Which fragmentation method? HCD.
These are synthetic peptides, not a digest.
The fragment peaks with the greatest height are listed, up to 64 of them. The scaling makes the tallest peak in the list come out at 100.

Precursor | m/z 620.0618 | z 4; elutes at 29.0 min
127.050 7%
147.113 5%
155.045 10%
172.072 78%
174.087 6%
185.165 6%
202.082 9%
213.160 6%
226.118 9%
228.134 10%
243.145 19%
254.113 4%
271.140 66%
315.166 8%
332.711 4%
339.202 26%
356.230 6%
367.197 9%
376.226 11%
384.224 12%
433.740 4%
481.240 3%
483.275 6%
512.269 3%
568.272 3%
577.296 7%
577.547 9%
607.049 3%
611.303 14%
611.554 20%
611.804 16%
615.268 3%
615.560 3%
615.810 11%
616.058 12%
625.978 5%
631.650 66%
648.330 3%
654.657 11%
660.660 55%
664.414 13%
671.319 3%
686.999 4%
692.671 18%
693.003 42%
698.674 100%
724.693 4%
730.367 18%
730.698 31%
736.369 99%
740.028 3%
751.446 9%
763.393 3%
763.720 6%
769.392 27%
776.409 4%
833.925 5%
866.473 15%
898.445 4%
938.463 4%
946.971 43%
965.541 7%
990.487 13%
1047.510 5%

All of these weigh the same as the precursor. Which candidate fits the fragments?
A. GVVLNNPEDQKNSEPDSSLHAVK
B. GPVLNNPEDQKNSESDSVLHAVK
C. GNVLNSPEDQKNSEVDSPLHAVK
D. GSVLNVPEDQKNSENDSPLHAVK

C, which is GNVLNSPEDQKNSEVDSPLHAVK. For the b and y ions, the match counts are 2 for A, 1 for B, 24 for C and 7 for D.

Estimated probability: 99%
Fragment ions:
m/z 147.113: y1
m/z 155.045: b2-NH3
m/z 172.072: b2
m/z 174.087: int NS-CO
m/z 185.165: int VL-CO
m/z 202.082: int NS
m/z 213.160: int VL
m/z 228.134: int LN
m/z 243.145: a3
m/z 254.113: b3-NH3
m/z 271.140: b3
m/z 315.166: int LNS
m/z 332.711: y6(2+)
m/z 356.230: a4
m/z 367.197: b4-NH3
m/z 376.226: y7(2+)
m/z 384.224: b4
m/z 433.740: y8(2+)
m/z 481.240: b5-NH3
m/z 483.275: y9(2+)
m/z 568.272: b6-NH3
m/z 577.296: y21(4+)
m/z 577.547: y21(4+) M+1
m/z 615.560: p-H2O(4+)
m/z 615.810: p-NH3(4+)
m/z 616.058: p-NH3(4+) M+1
m/z 631.650: y17(3+)
m/z 648.330: y12(2+)
m/z 660.660: y18(3+)
m/z 664.414: y6
m/z 698.674: y19(3+)
m/z 736.369: y20(3+)
m/z 751.446: y7
m/z 769.392: y21(3+)
m/z 776.409: y14(2+)
m/z 833.925: y15(2+)
m/z 866.473: y8
m/z 898.445: y16(2+)
m/z 938.463: y17-NH3(2+)
m/z 946.971: y17(2+)
m/z 965.541: y9
m/z 990.487: y18(2+)
m/z 1047.510: y19(2+)